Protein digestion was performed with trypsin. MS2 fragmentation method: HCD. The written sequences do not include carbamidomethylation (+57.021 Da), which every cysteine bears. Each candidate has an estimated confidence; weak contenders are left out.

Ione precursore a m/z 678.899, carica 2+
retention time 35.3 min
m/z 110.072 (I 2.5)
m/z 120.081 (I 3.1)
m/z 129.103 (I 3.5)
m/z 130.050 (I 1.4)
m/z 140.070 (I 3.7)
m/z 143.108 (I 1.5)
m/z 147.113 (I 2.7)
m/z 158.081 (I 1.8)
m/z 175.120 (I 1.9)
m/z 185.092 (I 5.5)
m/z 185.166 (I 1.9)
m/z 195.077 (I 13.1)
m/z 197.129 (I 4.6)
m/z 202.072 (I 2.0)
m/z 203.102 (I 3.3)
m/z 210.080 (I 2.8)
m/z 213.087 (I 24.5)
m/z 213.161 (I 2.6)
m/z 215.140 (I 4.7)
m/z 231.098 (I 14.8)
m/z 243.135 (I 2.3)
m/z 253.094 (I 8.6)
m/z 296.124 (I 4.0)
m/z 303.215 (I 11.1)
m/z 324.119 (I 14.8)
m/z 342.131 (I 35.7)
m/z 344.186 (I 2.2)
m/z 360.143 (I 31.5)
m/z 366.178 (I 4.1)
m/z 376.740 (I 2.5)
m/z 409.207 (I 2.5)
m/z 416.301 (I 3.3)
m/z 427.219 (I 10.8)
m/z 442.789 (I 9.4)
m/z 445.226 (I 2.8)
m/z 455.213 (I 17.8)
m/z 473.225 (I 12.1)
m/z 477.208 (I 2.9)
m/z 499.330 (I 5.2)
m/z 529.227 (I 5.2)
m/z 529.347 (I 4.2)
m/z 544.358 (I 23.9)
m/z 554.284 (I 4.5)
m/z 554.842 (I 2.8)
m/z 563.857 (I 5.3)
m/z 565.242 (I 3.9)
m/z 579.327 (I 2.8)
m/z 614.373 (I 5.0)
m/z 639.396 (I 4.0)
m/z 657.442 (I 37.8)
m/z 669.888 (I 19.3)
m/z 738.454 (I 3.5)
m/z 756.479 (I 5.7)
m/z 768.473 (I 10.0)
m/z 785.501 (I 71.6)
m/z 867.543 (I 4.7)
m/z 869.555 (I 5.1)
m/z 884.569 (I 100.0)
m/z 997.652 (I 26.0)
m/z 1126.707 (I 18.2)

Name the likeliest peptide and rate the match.
1) ETEIVQLQIRK, 99%

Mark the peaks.
y7	884.569
y6	785.501
y5	657.442
b3-18	342.131
b3	360.143
y8	997.652
b2-18	213.087
y4	544.358
prec-18^2+	669.888
y9	1126.707
b4-18	455.213
b2	231.098
b4	473.225
y2	303.215
y6-17	768.473
y7^2+	442.789
y9^2+	563.857
y8^2+	499.330
y10^2+	614.373
int. EI-28	215.140
y7-17	867.543
b5-18	554.284
y1-18	129.103
a2	203.102
y3	416.301
y9-18^2+	554.842
y1	147.113
int. IV	213.161
int. EI	243.135
int. IV-28	185.166

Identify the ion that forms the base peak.
m/z 884.569: y7, the last 7 residues (VQLQIRK), charge 1+.

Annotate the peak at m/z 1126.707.
The identity of the m/z 1126.707 peak is y9: the last 9 residues (EIVQLQIRK), charge 1+.

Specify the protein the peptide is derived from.
Kinesin-like protein KIF16B (KIF16B, Q96L93), residues 643 to 653.